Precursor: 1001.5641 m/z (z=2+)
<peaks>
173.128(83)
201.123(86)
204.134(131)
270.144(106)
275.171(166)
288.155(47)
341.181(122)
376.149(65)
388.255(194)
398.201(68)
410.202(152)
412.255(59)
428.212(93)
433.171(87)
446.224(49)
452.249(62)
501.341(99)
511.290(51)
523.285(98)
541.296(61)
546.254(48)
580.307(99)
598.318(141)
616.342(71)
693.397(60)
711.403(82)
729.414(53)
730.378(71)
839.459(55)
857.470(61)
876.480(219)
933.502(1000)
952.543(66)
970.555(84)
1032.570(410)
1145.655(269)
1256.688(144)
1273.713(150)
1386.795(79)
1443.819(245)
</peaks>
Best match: SLSASLGLQLVGPYDILAGK
Confidence: 99%
Chemical formula: C91H152N22O28; Calculated monoisotopic mass: 2001.1146 Da; Precursor neutral mass: 2001.114 Da; Stretches of unproven order: S1-L2, A4-S5, P13-D15, G19-K20
Assignments: 204.134 is y2; 275.171 is y3; 388.255 is y4; 501.341 is y5; 876.480 is y8; 933.502 is y9; 1032.570 is y10; 1145.655 is y11; 1273.713 is y12; 1386.795 is y13; 1443.819 is y14; 201.123 is b2; 288.155 is b3; 446.224 is b5; 729.414 is b8; 857.470 is b9; 970.555 is b10; 1256.688 is y12-NH3; 270.144 is b3-H2O; 341.181 is b4-H2O; 428.212 is b5-H2O; 541.296 is b6-H2O; 598.318 is b7-H2O; 711.403 is b8-H2O; 839.459 is b9-H2O; 952.543 is b10-H2O; 173.128 is a2; 376.149 is int. PYD; 412.255 is int. LGLQ; 433.171 is int. GPYD

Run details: Source organism: Homo sapiens. The technique used to fragment the peptides was HCD.